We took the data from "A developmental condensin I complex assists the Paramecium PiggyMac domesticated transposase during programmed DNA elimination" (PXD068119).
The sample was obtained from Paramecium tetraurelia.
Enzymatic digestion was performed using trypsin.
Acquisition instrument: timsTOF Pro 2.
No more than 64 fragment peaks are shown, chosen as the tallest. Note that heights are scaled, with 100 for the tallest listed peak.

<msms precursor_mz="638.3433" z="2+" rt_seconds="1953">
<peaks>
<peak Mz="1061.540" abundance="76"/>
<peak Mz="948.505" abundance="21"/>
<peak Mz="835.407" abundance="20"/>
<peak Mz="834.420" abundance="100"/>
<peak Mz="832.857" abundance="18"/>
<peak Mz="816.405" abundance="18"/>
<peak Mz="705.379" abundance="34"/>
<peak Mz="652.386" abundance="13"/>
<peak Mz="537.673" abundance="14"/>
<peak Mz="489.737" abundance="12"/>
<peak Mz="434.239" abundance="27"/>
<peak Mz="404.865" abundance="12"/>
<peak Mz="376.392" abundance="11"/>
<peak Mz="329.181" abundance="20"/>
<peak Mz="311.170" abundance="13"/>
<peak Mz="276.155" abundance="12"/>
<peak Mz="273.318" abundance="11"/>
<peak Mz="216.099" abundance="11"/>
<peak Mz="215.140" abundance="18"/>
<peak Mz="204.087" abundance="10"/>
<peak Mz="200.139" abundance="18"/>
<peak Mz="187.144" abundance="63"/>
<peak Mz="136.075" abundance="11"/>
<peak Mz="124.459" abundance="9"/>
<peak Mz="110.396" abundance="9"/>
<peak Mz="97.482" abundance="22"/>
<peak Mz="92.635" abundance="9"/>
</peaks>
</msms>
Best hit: LTNLETNTIEK (confident, 99%)
Mods: none
Annotation:
* 276.16 = y2+
* 705.38 = y6+
* 834.42 = y7+
* 1061.54 = y9+
* 215.14 = b2+
* 329.18 = b3+
* 816.41 = y7-H2O+
* 311.17 = b3-H2O+
* 187.14 = a2+
* 216.10 = internal-TN